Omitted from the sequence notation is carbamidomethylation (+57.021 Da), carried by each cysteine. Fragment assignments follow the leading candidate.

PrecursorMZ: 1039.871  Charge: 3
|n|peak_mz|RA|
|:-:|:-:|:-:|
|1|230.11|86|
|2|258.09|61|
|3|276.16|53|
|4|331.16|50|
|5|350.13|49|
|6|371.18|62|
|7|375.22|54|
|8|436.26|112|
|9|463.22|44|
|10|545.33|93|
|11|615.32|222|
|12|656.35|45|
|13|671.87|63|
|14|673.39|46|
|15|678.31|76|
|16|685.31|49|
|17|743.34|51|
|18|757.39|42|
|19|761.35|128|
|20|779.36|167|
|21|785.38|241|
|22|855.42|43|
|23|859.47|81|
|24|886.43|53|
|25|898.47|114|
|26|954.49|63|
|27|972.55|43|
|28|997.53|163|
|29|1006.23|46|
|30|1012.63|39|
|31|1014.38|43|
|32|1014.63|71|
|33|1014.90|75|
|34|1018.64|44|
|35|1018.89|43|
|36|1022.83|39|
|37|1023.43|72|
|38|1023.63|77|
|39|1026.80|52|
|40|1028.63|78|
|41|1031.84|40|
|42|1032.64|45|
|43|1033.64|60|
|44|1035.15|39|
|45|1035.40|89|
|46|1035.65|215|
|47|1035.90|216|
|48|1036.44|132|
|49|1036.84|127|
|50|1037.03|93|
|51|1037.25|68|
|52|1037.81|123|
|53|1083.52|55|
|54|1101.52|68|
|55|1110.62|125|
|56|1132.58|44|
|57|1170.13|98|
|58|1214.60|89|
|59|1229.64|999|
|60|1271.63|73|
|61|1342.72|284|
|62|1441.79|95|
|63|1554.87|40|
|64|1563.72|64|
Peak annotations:
276.16 y2 +EK
375.22 y3 +V
545.33 y5 +GL
673.39 y6 +Q
859.47 y7 +W
972.55 y8 +L
1132.58 y9 +C
1229.64 y10 +P
615.32 y10^2
1342.72 y11 +L
671.87 y11^2
1441.79 y12 +V
1554.87 y13 +L
1170.13 y21^2
230.11 b2 +TQ
331.16 b3 +T
678.31 b6 +FAE
779.36 b7 +T
1101.52 b11
1214.60 b12 +I
1271.63 b13 +G
1563.72 b15 +YE
761.35 b7-18
258.09 int PC
350.13 int GYE
371.18 int LPC
436.26 int PPGAI
463.22 int IGYE
685.31 int PCLWQ
Proposed peptides:
* TQTFAETPPGAIGYELVLPCLWQGLVEK | 99%
Mods: only the fixed ones
Molecular formula: C144H221N33O42S
Monoisotopic mass: 3116.5893 Da
Matched intensity: 54%
Bond coverage: 18 of 27
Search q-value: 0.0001
Measured neutral mass: 3116.591 Da

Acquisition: The specimen is from Synechocystis sp. PCC 6803 substr. GT-I. Recorded for this sample: strain: PCC 6803 substrain GT-I; material: cells; medium: BG-11; setting: turbidostat photobioreactor, artificial day-night light regime, 7% CO2. The protein sample was treated with trypsin for digestion. Spectra were acquired by HCD fragmentation; the instrument was Q Exactive HF.